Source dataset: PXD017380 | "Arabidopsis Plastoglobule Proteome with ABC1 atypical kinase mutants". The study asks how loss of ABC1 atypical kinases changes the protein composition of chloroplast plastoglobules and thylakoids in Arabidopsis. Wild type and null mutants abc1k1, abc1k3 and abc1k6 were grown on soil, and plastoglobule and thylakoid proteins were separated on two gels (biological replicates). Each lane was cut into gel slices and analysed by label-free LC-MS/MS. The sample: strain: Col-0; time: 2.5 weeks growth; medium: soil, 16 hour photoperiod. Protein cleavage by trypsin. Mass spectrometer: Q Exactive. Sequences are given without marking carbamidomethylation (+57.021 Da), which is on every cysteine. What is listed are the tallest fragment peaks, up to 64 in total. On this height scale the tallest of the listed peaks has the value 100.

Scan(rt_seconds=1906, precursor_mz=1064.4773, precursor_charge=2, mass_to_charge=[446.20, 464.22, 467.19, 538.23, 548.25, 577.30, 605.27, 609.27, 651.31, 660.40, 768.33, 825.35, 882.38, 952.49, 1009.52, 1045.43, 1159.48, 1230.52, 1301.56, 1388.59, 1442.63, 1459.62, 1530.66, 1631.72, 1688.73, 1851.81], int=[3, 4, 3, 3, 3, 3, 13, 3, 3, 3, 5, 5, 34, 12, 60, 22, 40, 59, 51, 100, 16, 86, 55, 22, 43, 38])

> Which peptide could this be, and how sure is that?
1. IYYGTAASAANYGGYGGNSDR, 99%

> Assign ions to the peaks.
1388.59 is y(14), 1459.62 is y(15), 1230.52 is y(12), 1530.66 is y(16), 1301.56 is y(13), 1688.73 is y(18), 1159.48 is y(11), 1851.81 is y(19), 882.38 is y(9), 1045.43 is y(10), 1631.72 is y(17), 605.27 is y(6), 825.35 is y(8), 768.33 is y(7), 548.25 is y(5), 651.31 is b(6)-H2O

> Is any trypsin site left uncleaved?
None present.

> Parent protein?
Thylakoid lumenal 19 kDa protein, chloroplastic (At3g63540, P82658), residues 60 to 80 (shared; other genes: 1).

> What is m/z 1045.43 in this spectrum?
The peak at m/z 1045.43 is assigned to y(10), which represents the last 10 residues (YGGYGGNSDR), charge 1+.